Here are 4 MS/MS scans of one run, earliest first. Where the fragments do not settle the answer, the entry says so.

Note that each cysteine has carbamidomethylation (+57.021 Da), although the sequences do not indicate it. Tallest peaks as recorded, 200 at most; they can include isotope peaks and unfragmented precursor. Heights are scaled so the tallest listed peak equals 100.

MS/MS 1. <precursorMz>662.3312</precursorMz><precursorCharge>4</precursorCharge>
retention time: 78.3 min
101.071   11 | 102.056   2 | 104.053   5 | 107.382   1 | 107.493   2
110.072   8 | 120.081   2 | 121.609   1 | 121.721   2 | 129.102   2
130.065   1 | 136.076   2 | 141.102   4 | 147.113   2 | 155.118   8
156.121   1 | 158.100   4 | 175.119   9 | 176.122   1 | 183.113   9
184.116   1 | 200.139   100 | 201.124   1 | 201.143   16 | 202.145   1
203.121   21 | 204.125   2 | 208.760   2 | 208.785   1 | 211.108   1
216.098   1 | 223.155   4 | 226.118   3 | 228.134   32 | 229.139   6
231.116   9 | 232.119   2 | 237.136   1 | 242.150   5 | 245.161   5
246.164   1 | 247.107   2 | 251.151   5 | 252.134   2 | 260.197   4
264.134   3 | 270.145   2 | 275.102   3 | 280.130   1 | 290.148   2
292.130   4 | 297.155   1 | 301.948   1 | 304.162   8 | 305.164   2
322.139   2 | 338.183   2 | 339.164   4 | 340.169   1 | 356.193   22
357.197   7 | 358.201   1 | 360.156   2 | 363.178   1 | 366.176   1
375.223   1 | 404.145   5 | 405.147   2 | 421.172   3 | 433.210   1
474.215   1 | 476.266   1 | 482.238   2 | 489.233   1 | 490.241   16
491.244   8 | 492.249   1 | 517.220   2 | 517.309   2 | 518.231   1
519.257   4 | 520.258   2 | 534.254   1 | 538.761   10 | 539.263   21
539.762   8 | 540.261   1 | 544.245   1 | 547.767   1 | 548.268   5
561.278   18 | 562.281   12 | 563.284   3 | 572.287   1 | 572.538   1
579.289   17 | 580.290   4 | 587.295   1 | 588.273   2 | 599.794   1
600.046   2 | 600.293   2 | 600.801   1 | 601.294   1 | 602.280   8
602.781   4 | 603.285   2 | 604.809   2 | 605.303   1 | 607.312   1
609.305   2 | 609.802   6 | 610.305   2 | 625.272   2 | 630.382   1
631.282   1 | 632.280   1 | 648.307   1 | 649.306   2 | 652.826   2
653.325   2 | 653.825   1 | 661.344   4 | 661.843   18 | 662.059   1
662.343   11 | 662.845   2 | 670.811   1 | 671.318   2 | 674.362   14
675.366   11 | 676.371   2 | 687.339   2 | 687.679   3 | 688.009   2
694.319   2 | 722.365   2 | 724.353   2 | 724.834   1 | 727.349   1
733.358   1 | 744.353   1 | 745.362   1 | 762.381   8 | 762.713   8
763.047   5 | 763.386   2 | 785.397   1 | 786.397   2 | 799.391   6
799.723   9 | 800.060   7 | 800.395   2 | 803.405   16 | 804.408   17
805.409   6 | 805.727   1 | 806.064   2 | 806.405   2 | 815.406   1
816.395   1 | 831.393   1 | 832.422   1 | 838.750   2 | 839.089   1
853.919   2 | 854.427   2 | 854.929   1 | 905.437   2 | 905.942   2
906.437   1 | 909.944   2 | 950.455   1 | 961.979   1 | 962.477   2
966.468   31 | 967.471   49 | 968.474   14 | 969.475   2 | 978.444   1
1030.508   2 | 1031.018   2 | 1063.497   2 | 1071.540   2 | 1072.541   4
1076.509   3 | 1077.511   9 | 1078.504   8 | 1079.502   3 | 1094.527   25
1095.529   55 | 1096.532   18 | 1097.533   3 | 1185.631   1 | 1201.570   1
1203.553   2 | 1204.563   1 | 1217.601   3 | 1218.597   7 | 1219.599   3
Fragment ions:
| m/z | ion |
|---|---|
| 175.119 | y1+ |
| 338.183 | y2+ |
| 482.238 | y4+ |
| 579.289 | y5+ |
| 290.148 | y5++ |
| 694.319 | y6+ |
| 978.444 | y8+ |
| 1203.553 | y10+ |
| 602.280 | y10++ |
| 670.811 | y11++ |
| 727.349 | y12++ |
| 905.437 | y15++ |
| 961.979 | y16++ |
| 1030.508 | y17++ |
| 687.339 | y17+++ |
| 1094.527 | y18++ |
| 762.381 | y19+++ |
| 231.116 | b2+ |
| 360.156 | b3+ |
| 605.303 | b15+++ |
| 561.278 | y5-H2O+ |
| 587.295 | b10-H2O++ |
| 967.471 | b16-NH3++ |
| 203.121 | a2+ |
| 363.178 | internal PQH |
| 366.176 | internal HLD |
| 625.272 | internal PQFHD |
| 101.071 | Q immonium |
| 102.056 | E immonium |
| 104.053 | M immonium |
| 110.072 | H immonium |
| 120.081 | F immonium |
| 136.076 | Y immonium |
| 176.122 | y1+ iso1 |
| 204.125 | a2+ iso1 |
| 232.119 | b2+ iso1 |
| 562.281 | y5-H2O+ iso1 |
| 563.284 | y5-H2O+ iso2 |
| 580.290 | y5+ iso1 |
| 602.781 | y10++ iso1 |
| 603.285 | y10++ iso2 |
| 671.318 | y11++ iso1 |
| 687.679 | y17+++ iso1 |
| 688.009 | y17+++ iso2 |
| 762.713 | y19+++ iso1 |
| 763.047 | y19+++ iso2 |
| 763.386 | y19+++ iso3 |
| 905.942 | y15++ iso1 |
| 906.437 | y15++ iso2 |
| 962.477 | y16++ iso1 |
| 1031.018 | y17++ iso1 |
| 1204.563 | y10+ iso1 |
Leading candidate: MVEPQHLDQLLHPQFHDPSGYR selected as M+2
Chance of being right: 90%
Competing matches: none
Formula: C118H174N34O34S | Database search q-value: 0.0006

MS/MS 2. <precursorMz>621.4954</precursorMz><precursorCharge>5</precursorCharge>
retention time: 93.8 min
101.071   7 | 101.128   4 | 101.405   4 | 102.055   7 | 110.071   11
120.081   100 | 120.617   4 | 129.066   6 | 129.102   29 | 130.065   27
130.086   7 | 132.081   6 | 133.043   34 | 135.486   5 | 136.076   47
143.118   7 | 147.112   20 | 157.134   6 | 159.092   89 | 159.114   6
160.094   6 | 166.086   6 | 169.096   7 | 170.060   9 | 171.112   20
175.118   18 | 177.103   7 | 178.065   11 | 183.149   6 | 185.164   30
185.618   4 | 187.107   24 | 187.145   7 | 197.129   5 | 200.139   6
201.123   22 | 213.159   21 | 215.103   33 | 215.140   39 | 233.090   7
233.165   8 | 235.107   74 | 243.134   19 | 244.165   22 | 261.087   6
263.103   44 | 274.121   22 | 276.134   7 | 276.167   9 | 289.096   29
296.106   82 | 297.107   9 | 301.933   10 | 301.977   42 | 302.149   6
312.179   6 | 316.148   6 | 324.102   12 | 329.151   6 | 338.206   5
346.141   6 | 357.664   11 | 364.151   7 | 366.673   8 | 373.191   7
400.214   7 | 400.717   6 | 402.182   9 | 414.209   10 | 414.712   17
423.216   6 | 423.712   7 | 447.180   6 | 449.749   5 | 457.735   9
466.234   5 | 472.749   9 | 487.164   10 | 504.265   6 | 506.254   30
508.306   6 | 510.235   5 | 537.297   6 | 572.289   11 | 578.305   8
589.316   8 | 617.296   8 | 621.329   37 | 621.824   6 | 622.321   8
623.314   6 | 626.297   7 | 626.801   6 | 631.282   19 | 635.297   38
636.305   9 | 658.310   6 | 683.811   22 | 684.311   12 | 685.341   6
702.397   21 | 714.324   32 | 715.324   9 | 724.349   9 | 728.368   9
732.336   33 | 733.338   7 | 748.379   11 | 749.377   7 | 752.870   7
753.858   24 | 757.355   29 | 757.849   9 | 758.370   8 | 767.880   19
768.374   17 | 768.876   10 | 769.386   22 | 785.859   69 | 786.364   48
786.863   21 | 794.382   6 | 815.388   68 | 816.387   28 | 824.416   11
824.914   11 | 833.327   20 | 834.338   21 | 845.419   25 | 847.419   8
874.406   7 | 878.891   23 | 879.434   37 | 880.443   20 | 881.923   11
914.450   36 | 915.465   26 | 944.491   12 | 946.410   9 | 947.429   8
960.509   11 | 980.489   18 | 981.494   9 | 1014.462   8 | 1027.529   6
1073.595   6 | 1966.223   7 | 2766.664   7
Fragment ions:
| m/z | ion |
|---|---|
| 175.118 | y1+ |
| 312.179 | y2+ |
| 572.289 | y4+ |
| 504.265 | y8++ |
| 626.297 | y10++ |
| 683.811 | y11++ |
| 757.355 | y12++ |
| 785.859 | y13++ |
| 878.891 | y14++ |
| 631.282 | b6+ |
| 316.148 | b6++ |
| 732.336 | b7+ |
| 366.673 | b7++ |
| 845.419 | b8+ |
| 423.216 | b8++ |
| 944.491 | b9+ |
| 472.749 | b9++ |
| 617.296 | y10-H2O++ |
| 753.858 | y13-CH4SO++ |
| 714.324 | b7-H2O+ |
| 357.664 | b7-H2O++ |
| 414.209 | b8-H2O++ |
| 133.043 | a1+ |
| 373.191 | internal VIC |
| 402.182 | internal ICQ |
| 101.071 | Q immonium |
| 102.055 | E immonium |
| 110.071 | H immonium |
| 120.081 | F immonium |
| 159.092 | W immonium |
| 160.094 | W immonium iso1 |
| 414.712 | b8-H2O++ iso1 |
| 626.801 | y10++ iso1 |
| 684.311 | y11++ iso1 |
| 715.324 | b7-H2O+ iso1 |
| 733.338 | b7+ iso1 |
| 786.364 | y13++ iso1 |
| 786.863 | y13++ iso2 |
Leading candidate: CKDVGATLVICQWGFDDEANHLLM[+15.9949]HR selected as M+2
Chance of being right: 90%
Competing matches: none
Formula: C133H205N39O41S3 | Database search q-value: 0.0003

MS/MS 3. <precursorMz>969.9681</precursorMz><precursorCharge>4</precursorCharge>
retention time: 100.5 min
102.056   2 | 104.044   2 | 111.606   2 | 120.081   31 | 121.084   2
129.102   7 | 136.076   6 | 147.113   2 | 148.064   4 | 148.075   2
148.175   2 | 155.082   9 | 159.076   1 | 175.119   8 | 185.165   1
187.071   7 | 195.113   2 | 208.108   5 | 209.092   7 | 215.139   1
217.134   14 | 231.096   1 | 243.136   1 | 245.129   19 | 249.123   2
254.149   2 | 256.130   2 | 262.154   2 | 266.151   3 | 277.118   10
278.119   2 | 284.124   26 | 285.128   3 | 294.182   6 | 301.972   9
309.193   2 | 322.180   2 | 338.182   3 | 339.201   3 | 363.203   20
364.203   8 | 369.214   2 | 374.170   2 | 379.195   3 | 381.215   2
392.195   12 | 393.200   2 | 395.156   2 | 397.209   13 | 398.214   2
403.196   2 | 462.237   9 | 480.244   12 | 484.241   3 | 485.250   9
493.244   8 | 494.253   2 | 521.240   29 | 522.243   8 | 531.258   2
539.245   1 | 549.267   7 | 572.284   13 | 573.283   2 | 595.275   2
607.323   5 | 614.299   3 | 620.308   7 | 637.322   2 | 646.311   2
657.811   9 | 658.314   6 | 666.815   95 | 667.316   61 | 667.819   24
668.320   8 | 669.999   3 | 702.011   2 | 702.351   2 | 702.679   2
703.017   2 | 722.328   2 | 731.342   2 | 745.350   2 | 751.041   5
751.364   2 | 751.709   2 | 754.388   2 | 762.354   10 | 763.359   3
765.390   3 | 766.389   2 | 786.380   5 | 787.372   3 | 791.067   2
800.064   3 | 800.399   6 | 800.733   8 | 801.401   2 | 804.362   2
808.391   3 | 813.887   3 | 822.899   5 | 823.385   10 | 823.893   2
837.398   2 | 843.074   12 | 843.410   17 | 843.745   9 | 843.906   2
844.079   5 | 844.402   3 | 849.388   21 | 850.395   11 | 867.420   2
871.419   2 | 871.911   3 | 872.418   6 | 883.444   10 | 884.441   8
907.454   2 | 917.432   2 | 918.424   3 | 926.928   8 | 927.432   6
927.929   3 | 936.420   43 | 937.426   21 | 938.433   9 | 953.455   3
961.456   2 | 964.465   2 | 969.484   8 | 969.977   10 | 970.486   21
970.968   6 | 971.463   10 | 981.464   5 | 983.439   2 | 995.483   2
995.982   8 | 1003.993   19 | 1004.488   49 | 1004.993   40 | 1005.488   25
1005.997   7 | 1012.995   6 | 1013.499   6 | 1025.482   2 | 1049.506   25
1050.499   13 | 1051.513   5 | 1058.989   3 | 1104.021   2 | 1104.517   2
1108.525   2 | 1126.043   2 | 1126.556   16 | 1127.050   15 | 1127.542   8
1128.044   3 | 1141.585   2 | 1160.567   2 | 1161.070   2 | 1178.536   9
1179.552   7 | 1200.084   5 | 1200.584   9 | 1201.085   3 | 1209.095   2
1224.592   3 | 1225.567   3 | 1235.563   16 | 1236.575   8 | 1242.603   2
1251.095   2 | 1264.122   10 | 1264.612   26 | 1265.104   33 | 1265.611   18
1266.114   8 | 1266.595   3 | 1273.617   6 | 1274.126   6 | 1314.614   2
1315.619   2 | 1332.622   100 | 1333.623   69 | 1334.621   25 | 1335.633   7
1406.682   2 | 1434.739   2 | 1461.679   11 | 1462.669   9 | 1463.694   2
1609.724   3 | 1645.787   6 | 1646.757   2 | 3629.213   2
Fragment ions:
| m/z | ion |
|---|---|
| 175.119 | y1+ |
| 338.182 | y2+ |
| 485.250 | y3+ |
| 572.284 | y4+ |
| 762.354 | y5+ |
| 849.388 | y6+ |
| 936.420 | y7+ |
| 1049.506 | y8+ |
| 1178.536 | y9+ |
| 1235.563 | y10+ |
| 1332.622 | y11+ |
| 666.815 | y11++ |
| 1461.679 | y12+ |
| 731.342 | y12++ |
| 926.928 | y15++ |
| 917.432 | y23+++ |
| 339.201 | b3+ |
| 1242.603 | b12+ |
| 1012.995 | b19++ |
| 918.424 | y7-H2O+ |
| 1314.614 | y11-H2O+ |
| 657.811 | y11-H2O++ |
| 722.328 | y12-H2O++ |
| 953.455 | y16-H2O++ |
| 208.108 | b2-H2O+ |
| 209.092 | b2-NH3+ |
| 322.180 | b3-NH3+ |
| 379.195 | b4-NH3+ |
| 480.244 | b5-NH3+ |
| 637.322 | b7-H2O+ |
| 765.390 | b8-H2O+ |
| 867.420 | b9-NH3+ |
| 981.464 | b10-H2O+ |
| 1224.592 | b12-H2O+ |
| 1225.567 | b12-NH3+ |
| 1645.787 | b15-NH3+ |
| 822.899 | b15-H2O++ |
| 823.385 | b15-NH3++ |
| 871.419 | b16-H2O++ |
| 1003.993 | b19-H2O++ |
| 1004.488 | b19-NH3++ |
| 1126.043 | b21-H2O++ |
| 1126.556 | b21-NH3++ |
| 1200.084 | b22-NH3++ |
| 1264.122 | b23-H2O++ |
| 1264.612 | b23-NH3++ |
| 155.082 | internal PG |
| 159.076 | internal GT |
| 187.071 | internal GE |
| 195.113 | internal PP |
| 215.139 | internal EL-CO |
| 217.134 | internal PF-CO |
| 243.136 | internal EL |
| 245.129 | internal PF |
| 249.123 | internal FE-CO |
| 266.151 | internal PPA |
| 277.118 | internal FE |
| 284.124 | internal EPG |
| 363.203 | internal PPPA |
| 369.214 | internal PIGT |
| 374.170 | internal FEP |
| 392.195 | internal PFF |
| 397.209 | internal PGEL |
| 484.241 | internal PGELS |
| 521.240 | internal PFFE |
| 607.323 | internal PPPAPF |
| 102.056 | E immonium |
| 120.081 | F immonium |
| 136.076 | Y immonium |
| 121.084 | F immonium iso1 |
| 278.119 | internal FE iso1 |
| 285.128 | internal EPG iso1 |
| 364.203 | internal PPPA iso1 |
| 393.200 | internal PFF iso1 |
| 398.214 | internal PGEL iso1 |
| 522.243 | internal PFFE iso1 |
| 573.283 | y4+ iso1 |
| 658.314 | y11-H2O++ iso1 |
| 667.316 | y11++ iso1 |
| 667.819 | y11++ iso2 |
| 668.320 | y11++ iso3 |
| 763.359 | y5+ iso1 |
| 766.389 | b8-H2O+ iso1 |
| 823.893 | b15-NH3++ iso1 |
| 850.395 | y6+ iso1 |
| 927.432 | y15++ iso1 |
| 927.929 | y15++ iso2 |
| 937.426 | y7+ iso1 |
| 938.433 | y7+ iso2 |
| 1004.993 | b19-NH3++ iso1 |
| 1005.488 | b19-NH3++ iso2 |
| 1005.997 | b19-NH3++ iso3 |
| 1013.499 | b19++ iso1 |
| 1127.050 | b21-NH3++ iso1 |
| 1127.542 | b21-NH3++ iso2 |
| 1128.044 | b21-NH3++ iso3 |
| 1200.584 | b22-NH3++ iso1 |
| 1201.085 | b22-NH3++ iso2 |
| 1236.575 | y10+ iso1 |
| 1265.104 | b23-NH3++ iso1 |
| 1265.611 | b23-NH3++ iso2 |
| 1266.114 | b23-NH3++ iso3 |
| 1315.619 | y11-H2O+ iso1 |
| 1333.623 | y11+ iso1 |
| 1334.621 | y11+ iso2 |
| 1335.633 | y11+ iso3 |
Leading candidate: QPIGTSAQTDKDYKEPPPAPFFEPGELSSW[+3.9949]SFYR
Chance of being right: 40%
Competing matches: none

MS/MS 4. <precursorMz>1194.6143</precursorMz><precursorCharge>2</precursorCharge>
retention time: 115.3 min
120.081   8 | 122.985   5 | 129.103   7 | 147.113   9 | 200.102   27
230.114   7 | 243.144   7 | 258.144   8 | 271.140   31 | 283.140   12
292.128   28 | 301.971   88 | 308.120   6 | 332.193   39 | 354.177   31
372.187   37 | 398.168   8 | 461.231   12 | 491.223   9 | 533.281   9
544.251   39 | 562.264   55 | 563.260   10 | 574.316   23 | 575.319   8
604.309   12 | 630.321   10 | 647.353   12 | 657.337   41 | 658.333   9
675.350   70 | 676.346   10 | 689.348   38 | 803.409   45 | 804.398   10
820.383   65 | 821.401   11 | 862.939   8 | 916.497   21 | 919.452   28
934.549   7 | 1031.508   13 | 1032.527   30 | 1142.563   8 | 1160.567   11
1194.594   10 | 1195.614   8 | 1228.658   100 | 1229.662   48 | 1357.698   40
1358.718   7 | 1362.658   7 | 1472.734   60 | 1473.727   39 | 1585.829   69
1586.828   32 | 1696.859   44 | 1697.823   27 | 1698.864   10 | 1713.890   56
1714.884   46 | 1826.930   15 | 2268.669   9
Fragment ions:
| m/z | ion |
|---|---|
| 147.113 | y1+ |
| 332.193 | y3+ |
| 461.231 | y4+ |
| 574.316 | y5+ |
| 689.348 | y6+ |
| 820.383 | y7+ |
| 919.452 | y8+ |
| 1032.527 | y9+ |
| 1228.658 | y11+ |
| 1357.698 | y12+ |
| 1472.734 | y13+ |
| 1585.829 | y14+ |
| 1713.890 | y15+ |
| 1826.930 | y16+ |
| 200.102 | b3+ |
| 271.140 | b4+ |
| 372.187 | b5+ |
| 562.264 | b6+ |
| 675.350 | b7+ |
| 803.409 | b8+ |
| 916.497 | b9+ |
| 1031.508 | b10+ |
| 1160.567 | b11+ |
| 129.103 | y1-H2O+ |
| 258.144 | y2-NH3+ |
| 1696.859 | y15-NH3+ |
| 354.177 | b5-H2O+ |
| 544.251 | b6-H2O+ |
| 657.337 | b7-H2O+ |
| 1142.563 | b11-H2O+ |
| 243.144 | a4+ |
| 647.353 | a7+ |
| 230.114 | internal GAT |
| 292.128 | internal TW[+3.9949] |
| 575.319 | y5+ iso1 |
| 1229.662 | y11+ iso1 |
| 1473.727 | y13+ iso1 |
| 1586.828 | y14+ iso1 |
| 1714.884 | y15+ iso1 |
Leading candidate: AAGATW[+3.9949]IQLDEPVLVMDLEGQK
Chance of being right: 90%
Competing matches: none
Formula: C105H170N26O35S | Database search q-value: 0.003

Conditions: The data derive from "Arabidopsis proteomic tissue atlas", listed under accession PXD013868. Taxon: Arabidopsis thaliana. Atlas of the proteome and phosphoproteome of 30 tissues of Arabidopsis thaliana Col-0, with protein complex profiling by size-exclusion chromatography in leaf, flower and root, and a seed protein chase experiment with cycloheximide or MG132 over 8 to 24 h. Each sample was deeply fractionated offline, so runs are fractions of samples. Conditions of this sample: strain: Columbia-0; genotype: wild type. Protein digestion was performed with trypsin. Peptides were fragmented with HCD and the spectra were recorded on Q Exactive HF.